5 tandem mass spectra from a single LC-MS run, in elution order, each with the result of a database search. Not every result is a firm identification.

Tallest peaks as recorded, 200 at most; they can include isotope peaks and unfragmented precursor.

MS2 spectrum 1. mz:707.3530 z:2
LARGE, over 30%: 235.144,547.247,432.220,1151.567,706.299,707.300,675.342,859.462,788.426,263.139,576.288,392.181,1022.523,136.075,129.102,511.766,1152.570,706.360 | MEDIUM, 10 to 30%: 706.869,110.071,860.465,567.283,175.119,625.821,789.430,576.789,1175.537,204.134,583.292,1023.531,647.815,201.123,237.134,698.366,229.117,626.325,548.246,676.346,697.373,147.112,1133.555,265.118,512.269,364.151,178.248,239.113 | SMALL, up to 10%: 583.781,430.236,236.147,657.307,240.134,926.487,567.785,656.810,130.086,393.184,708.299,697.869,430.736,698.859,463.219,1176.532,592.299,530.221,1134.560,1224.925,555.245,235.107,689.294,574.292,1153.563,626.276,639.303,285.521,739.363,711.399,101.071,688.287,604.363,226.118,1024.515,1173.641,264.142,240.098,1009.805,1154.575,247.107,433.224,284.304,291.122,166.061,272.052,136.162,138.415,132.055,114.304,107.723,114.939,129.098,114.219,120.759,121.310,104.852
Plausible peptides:
#1 YVEYALKN(deam)QER (confidence 0.95)
Backbone bonds with an ion: 9 of 10
Fragment assignments: 101.071: imm(Q); 136.075: imm(Y); 175.119: y1; 201.123: int(VE-CO); 229.117: int(VE); 235.107: int(YA); 235.144: a2; 236.147: a2 M+1; 263.139: b2; 264.142: b2 M+1; 364.151: int(EYA); 392.181: b3; 393.184: b3 M+1; 430.236: y7^2+; 430.736: y7^2+ M+1; 432.220: y3; 433.224: y3 M+1; 463.219: int(VEYA); 511.766: y8^2+; 512.269: y8^2+ M+1; 530.221: y4-NH3; 547.247: y4; 548.246: y4 M+1; 555.245: b4; 567.283: y9-H2O^2+; 567.785: y9-H2O^2+ M+1; 576.288: y9^2+; 576.789: y9^2+ M+1; 625.821: y10^2+; 626.276: b5; 626.325: y10^2+ M+1; 675.342: y5; 676.346: y5 M+1; 739.363: b6; 788.426: y6; 789.430: y6 M+1; 859.462: y7; 860.465: y7 M+1; 1022.523: y8; 1023.531: y8 M+1; 1133.555: y9-H2O; 1134.560: y9-H2O M+1; 1151.567: y9; 1152.570: y9 M+1

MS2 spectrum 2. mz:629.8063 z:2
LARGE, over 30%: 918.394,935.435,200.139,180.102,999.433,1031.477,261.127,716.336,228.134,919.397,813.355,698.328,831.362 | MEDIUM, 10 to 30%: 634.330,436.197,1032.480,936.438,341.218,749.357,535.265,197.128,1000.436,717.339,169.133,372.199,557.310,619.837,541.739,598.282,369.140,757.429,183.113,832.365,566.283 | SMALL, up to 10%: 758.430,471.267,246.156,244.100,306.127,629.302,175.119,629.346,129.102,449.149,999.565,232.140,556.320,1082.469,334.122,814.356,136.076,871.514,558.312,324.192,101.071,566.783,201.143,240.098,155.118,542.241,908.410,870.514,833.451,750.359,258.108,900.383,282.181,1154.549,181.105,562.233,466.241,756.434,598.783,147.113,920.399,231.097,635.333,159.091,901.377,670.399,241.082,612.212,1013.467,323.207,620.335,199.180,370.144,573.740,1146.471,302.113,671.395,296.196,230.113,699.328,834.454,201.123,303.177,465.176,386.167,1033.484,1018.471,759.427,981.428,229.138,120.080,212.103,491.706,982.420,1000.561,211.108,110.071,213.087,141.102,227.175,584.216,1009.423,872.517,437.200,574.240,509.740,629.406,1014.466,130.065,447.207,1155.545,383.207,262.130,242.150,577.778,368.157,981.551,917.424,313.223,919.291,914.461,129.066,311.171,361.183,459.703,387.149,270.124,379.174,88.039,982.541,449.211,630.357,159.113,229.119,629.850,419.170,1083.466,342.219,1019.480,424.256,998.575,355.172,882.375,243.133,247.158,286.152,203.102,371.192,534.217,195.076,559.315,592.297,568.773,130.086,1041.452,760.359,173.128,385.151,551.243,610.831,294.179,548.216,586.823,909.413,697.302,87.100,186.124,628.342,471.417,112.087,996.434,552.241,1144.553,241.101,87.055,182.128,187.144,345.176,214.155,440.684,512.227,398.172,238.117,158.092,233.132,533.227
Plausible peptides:
#1 NLLSN(deam)SYYAGR (confidence 0.99)
Backbone bonds with an ion: 9 of 10
Fragment assignments: 87.055: a1; 112.087: imm(R-NH3); 136.076: imm(Y); 158.092: y1-NH3; 175.119: y1; 200.139: a2; 201.143: a2 M+1; 211.108: b2-NH3; 228.134: b2; 229.138: b2 M+1; 232.140: y2; 286.152: y3-NH3; 303.177: y3; 313.223: a3; 323.207: b3-H2O; 324.192: b3-NH3; 341.218: b3; 342.219: b3 M+1; 398.172: int(YYA); 449.211: y4-NH3; 459.703: y8^2+; 466.241: y4; 698.328: y6-H2O; 699.328: y6-H2O M+1; 716.336: y6; 717.339: y6 M+1; 813.355: y7-H2O; 814.356: y7-H2O M+1; 831.362: y7; 832.365: y7 M+1; 900.383: y8-H2O; 918.394: y8; 919.397: y8 M+1; 920.399: y8 M+2; 1013.467: y9-H2O; 1014.466: y9-H2O M+1; 1031.477: y9; 1032.480: y9 M+1; 1033.484: y9 M+2; 1144.553: y10

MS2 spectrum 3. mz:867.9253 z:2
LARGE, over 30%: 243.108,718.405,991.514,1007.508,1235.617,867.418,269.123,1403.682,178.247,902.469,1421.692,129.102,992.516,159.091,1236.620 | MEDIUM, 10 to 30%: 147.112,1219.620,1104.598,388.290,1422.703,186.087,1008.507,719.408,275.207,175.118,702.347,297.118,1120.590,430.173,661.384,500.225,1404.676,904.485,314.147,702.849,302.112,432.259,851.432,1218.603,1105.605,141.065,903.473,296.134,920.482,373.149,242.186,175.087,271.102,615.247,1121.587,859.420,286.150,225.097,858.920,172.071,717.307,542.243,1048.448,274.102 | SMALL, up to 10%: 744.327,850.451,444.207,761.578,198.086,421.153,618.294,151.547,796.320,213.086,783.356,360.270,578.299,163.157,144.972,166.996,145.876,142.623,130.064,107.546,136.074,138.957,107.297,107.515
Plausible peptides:
#1 ANGAWDISW(ox)GGTDLKK (confidence 0.50)
Fragment assignments: 129.102: y1-H2O; 147.112: y1; 159.091: imm(W); 172.071: int(NG); 186.087: b2; 225.097: b3-H2O; 242.186: int(LK); 243.108: b3; 274.102: int(GTD); 275.207: y2; 286.150: a4; 296.134: b4-H2O; 297.118: b4-NH3; 302.112: int(WD); 314.147: b4; 373.149: int(AWD); 388.290: y3; 430.173: int(GAWD); 500.225: b5; 615.247: b6; 661.384: y6; 702.347: y12-H2O^2+; 702.849: y12-H2O^2+ M+1; 718.405: y7; 719.408: y7 M+1; 858.920: prec-H2O^2+; 859.420: prec-H2O^2+ M+1; 902.469: y8-H2O; 903.473: y8-H2O M+1; 920.482: y8; 1007.508: y9; 1008.507: y9 M+1; 1120.590: y10; 1121.587: y10 M+1; 1218.603: y11-NH3; 1235.617: y11; 1236.620: y11 M+1; 1403.682: y12-H2O; 1404.676: y12-H2O M+1; 1421.692: y12; 1422.703: y12 M+1

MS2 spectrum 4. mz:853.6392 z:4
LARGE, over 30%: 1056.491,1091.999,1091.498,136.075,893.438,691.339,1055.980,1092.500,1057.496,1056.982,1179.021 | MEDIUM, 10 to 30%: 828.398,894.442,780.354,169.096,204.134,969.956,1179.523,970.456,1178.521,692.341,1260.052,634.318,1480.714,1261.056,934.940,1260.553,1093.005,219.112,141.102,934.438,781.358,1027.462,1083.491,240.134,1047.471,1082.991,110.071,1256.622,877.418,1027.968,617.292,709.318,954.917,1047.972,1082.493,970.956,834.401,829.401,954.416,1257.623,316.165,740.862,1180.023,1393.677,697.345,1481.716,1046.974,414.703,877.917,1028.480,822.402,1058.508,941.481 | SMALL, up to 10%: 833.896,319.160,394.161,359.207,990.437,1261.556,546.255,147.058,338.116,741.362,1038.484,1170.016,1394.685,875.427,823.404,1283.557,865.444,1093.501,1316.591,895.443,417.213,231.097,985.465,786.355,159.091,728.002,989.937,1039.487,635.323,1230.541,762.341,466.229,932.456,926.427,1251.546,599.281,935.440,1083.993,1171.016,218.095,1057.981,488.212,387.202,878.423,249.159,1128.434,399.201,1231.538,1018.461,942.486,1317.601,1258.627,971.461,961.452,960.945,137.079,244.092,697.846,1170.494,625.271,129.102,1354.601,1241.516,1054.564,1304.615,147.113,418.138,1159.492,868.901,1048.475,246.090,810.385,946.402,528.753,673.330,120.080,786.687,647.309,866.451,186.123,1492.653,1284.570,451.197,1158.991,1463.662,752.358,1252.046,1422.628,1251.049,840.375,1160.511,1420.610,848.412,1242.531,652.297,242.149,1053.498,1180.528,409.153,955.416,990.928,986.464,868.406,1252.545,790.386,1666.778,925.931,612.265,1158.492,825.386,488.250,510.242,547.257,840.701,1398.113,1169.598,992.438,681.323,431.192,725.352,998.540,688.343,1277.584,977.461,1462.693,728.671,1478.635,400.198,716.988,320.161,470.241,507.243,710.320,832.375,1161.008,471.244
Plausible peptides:
#1 (+26)-VNFTEYLYMAGDANSW(ox)NHSDILHGPAFDGK (confidence 0.60)
#2 (+26)-VNFTEYLYM(ox)AGDANSWNHSDILHGPAFDGK (confidence 0.25)
Positional isomers that this scan does not fully resolve.
Fragment assignments for the first candidate: 110.071: imm(H); 120.080: imm(F); 129.102: y1-H2O; 136.075: imm(Y); 137.079: imm(Y) M+1; 141.102: int(PA-CO); 147.113: y1; 159.091: imm(W); 169.096: int(PA); 186.123: y2-H2O; 204.134: y2; 219.112: int(AF); 231.097: int(TE); 240.134: b2; 244.092: int(AGD); 316.165: int(PAF); 319.160: y3; 320.161: y3 M+1; 359.207: a3; 387.202: b3; 394.161: int(TEY); 414.703: y8^2+; 431.192: int(PAFD); 466.229: y4; 470.241: b4-H2O; 488.212: int(PAFDG); 488.250: b4; 507.243: int(TEYL); 599.281: b5-H2O; 617.292: b5; 634.318: y6; 635.323: y6 M+1; 673.330: y7-H2O; 688.343: y13-H2O^2+; 691.339: y7; 692.341: y7 M+1; 697.345: y13^2+; 697.846: y13^2+ M+1; 752.358: a6; 762.341: b6-H2O; 780.354: b6; 781.358: b6 M+1; 810.385: y8-H2O; 828.398: y8; 829.401: y8 M+1; 840.375: y23^3+; 865.444: a7; 866.451: a7 M+1; 875.427: b7-H2O; 893.438: b7; 894.442: b7 M+1; 895.443: b7 M+2; 941.481: y9; 942.486: y9 M+1; 1038.484: b8-H2O; 1039.487: b8-H2O M+1; 1054.564: y10; 1169.598: y11; 1170.016: y22-NH3^2+; 1170.494: b20-H2O^2+; 1178.521: y22^2+; 1179.021: y22^2+ M+1; 1179.523: y22^2+ M+2; 1180.023: y22^2+ M+3; 1251.049: y23-H2O^2+; 1251.546: y23-H2O^2+ M+1; 1252.046: y23-H2O^2+ M+2; 1252.545: y23-H2O^2+ M+3; 1256.622: y12; 1257.623: y12 M+1; 1258.627: y12 M+2; 1260.052: y23^2+; 1260.553: y23^2+ M+1; 1261.056: y23^2+ M+2; 1261.556: y23^2+ M+3; 1283.557: b22-H2O^2+; 1316.591: y24^2+; 1393.677: y13; 1394.685: y13 M+1

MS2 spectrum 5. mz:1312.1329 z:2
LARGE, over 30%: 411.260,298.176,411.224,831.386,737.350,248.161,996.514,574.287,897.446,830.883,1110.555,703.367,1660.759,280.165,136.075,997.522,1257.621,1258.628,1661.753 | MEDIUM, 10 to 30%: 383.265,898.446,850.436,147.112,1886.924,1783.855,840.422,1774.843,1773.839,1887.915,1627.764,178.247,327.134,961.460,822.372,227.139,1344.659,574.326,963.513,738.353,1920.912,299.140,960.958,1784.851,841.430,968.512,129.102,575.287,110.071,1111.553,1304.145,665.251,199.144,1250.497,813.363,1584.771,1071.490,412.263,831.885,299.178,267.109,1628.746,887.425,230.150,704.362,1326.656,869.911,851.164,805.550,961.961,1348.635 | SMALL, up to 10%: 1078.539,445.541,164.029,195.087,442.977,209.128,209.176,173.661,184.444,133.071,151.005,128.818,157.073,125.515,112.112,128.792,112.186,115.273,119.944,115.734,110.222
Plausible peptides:
#1 (+26)-ISALYEHGVNFSSNDLLYYYTK (confidence 0.65)
Fragment assignments: 110.071: imm(H); 112.112: a1; 129.102: y1-H2O; 136.075: imm(Y); 147.112: y1; 195.087: int(HG); 199.144: a2; 209.128: b2-H2O; 227.139: b2; 230.150: y2-H2O; 248.161: y2; 267.109: int(EH); 280.165: b3-H2O; 298.176: b3; 299.140: int(YY-CO); 299.178: b3 M+1; 327.134: int(YY); 383.265: a4; 411.224: y3; 411.260: b4; 412.263: b4 M+1; 574.287: y4; 574.326: b5; 575.287: y4 M+1; 703.367: b6; 737.350: y5; 738.353: y5 M+1; 822.372: b15-NH3^2+; 830.883: b15^2+; 831.386: b15^2+ M+1; 831.885: b15^2+ M+2; 840.422: b7; 841.430: b7 M+1; 850.436: y6; 887.425: b16^2+; 897.446: b8; 898.446: b8 M+1; 960.958: y16^2+; 961.460: y16^2+ M+1; 961.961: y16^2+ M+2; 963.513: y7; 996.514: b9; 997.522: b9 M+1; 1078.539: y8; 1110.555: b10; 1111.553: b10 M+1; 1257.621: b11; 1258.628: b11 M+1; 1326.656: b12-H2O; 1344.659: b12; 1348.635: y11-H2O; 1627.764: y13; 1660.759: b15; 1661.753: b15 M+1; 1773.839: b16; 1774.843: b16 M+1; 1783.855: y15; 1784.851: y15 M+1; 1886.924: b17; 1887.915: b17 M+1; 1920.912: y16

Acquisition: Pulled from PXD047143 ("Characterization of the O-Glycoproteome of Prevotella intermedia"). organism=Prevotella intermedia ATCC 25611 = DSM 20706. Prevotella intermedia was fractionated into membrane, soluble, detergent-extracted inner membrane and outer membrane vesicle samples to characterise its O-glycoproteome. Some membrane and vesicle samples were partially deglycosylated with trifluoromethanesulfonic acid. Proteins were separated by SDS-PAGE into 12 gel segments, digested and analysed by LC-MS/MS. Sample conditions: strain: ATCC 25611. Protease: trypsin. Acquisition was done on Orbitrap Fusion Lumos.